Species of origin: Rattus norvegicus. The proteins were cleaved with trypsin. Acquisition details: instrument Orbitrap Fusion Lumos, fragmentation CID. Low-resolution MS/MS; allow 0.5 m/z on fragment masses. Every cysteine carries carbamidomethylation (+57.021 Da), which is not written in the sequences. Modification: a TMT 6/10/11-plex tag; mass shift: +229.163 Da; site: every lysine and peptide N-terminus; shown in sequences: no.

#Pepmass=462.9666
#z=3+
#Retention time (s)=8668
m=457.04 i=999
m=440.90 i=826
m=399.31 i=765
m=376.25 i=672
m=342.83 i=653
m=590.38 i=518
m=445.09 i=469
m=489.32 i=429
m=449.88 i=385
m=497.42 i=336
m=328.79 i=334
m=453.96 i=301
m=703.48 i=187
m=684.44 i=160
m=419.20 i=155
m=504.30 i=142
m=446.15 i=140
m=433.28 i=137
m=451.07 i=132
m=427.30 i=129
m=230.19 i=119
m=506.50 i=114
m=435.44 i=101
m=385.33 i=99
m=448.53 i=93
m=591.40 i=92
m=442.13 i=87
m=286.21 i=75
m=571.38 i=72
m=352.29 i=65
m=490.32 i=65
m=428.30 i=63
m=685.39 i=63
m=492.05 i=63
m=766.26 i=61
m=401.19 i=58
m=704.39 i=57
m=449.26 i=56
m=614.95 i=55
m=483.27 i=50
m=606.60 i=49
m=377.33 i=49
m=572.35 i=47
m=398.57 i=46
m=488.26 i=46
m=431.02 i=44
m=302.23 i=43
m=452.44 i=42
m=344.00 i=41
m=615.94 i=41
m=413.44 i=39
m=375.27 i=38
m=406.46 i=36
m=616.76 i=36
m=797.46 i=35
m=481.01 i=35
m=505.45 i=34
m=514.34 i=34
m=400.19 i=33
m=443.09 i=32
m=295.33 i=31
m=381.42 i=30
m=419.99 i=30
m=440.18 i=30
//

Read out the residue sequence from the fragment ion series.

From precursor m/z 462.9666 and charge 3+, the neutral mass comes to 1385.878 Da.

The y ions, taken from the C-terminus, build up from water plus a proton (19.018):
y1 376.25: +357.23 = K(+229.16)
y2 489.32: +113.07 = L/I
y3 590.38: +101.06 = T
y4 703.48: +113.10 = L/I
How far from the last y ion to MH+? 683.41 = tentatively K(+229.16) + P, after taking off the terminal +229.16, order unknown

b series from the N-terminal end, starting value H+ (1.007):
b2 514.34: +513.33 = tentatively F + H, or H + M(+15.99), or Q + R, after taking off the terminal +229.16, order unknown
b3 571.38: +57.04 = G
b4 684.44: +113.06 = L/I
b5 797.46: +113.02 = L/I
Whole peptide (MH+, less water) minus the last b ion: 571.41 = a stretch of undetermined residues

Reading, N- to C-terminus: [gap 513.33]GLLTLK (unresolved stretches are given as masses). Leu and Ile weigh the same, so both are written L.

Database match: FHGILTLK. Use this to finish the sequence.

The gap of 513.33 is [TMT6plex]-FH, calculated 513.290.
Calculated mass 1385.880 Da; observed 1385.878 Da.

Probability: 99%
Labelled peaks:
  342.83 b4²⁺
  352.29 y4²⁺
  376.25 y1
  399.31 b5²⁺
  440.90 b6-H2O²⁺
  449.88 b6²⁺
  457.04 prec-H2O³⁺
  489.32 y2
  490.32 y2 iso1
  506.50 b7²⁺
  514.34 b2
  571.38 b3
  590.38 y3
  591.40 y3 iso1
  684.44 b4
  685.39 b4 iso1
  703.48 y4
  704.39 y4 iso1
  797.46 b5